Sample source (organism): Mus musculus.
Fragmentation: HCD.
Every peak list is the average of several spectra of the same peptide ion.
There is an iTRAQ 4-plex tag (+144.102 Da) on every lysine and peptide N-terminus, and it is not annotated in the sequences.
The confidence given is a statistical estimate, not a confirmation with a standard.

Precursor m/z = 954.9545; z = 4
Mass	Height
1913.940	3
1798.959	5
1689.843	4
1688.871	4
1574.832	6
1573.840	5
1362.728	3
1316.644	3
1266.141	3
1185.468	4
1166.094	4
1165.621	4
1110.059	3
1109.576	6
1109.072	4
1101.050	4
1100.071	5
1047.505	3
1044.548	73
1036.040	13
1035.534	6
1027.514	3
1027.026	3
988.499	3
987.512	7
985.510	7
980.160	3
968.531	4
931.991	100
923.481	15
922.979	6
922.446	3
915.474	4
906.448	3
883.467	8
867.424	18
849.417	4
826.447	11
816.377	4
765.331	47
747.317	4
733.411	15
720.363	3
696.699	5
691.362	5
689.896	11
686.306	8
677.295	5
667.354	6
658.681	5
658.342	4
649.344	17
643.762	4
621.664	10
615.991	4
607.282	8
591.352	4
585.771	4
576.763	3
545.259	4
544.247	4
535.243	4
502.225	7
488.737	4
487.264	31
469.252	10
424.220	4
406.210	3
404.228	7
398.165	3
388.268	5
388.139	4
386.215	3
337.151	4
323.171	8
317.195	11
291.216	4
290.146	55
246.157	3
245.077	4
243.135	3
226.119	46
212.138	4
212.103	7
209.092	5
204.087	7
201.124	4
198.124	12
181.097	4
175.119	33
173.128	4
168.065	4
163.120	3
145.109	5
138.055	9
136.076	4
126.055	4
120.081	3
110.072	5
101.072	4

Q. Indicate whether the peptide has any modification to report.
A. Yes, report phosphorylation on T4 and phosphorylation on T6.

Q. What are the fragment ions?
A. 175.119 y1 | 290.146 y2 | 502.225 y4 | 386.215 y6^2+ | 689.896 y12^2+ | 733.411 y13^2+ | 826.447 y15^2+ | 883.467 y16^2+ | 931.991 y17^2+ | 621.664 y17^3+ | 1044.548 y19^2+ | 696.699 y19^3+ | 1109.072 y20^2+ | 1165.621 y21^2+ | 1266.141 y24^2+ | 985.510 y28^3+ | 246.157 b1 | 317.195 b2 | 404.228 b3 | 1185.468 b9 | 922.979 y17-H2O^2+ | 923.481 y17-NH3^2+ | 987.512 y18-NH3^2+ | 1035.534 y19-H2O^2+ | 1036.040 y19-NH3^2+ | 1100.071 y20-H2O^2+ | 487.264 b4-H3PO4 | 765.331 b6-H3PO4 | 173.128 internal SL-CO | 198.124 internal PQ-CO | 201.124 internal SL | 212.103 internal PN | 226.119 internal PQ | 243.135 internal LE | 323.171 internal PPQ | 398.165 internal PNGE | 424.220 internal PPQT | 101.072 immonium Q | 145.109 whole tag | 1109.576 y20^2+ 13C | 1110.059 y20^2+ 13C2

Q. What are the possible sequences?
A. TAST[Phospho]PT[Phospho]PPQTGGSLEPQPNGESPQVAVIIRPDDR
Match probability: 0.95
Also possible: none

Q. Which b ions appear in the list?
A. b1, b2, b3 and b9.

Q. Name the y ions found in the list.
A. y1, y2, y4, y6, y12, y13, y15, y16, y17, y19, y20, y21, y24 and y28.

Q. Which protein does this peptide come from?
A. Eukaryotic translation initiation factor 4 gamma 1 (Eif4g1, Q6NZJ6), residues 209 to 242.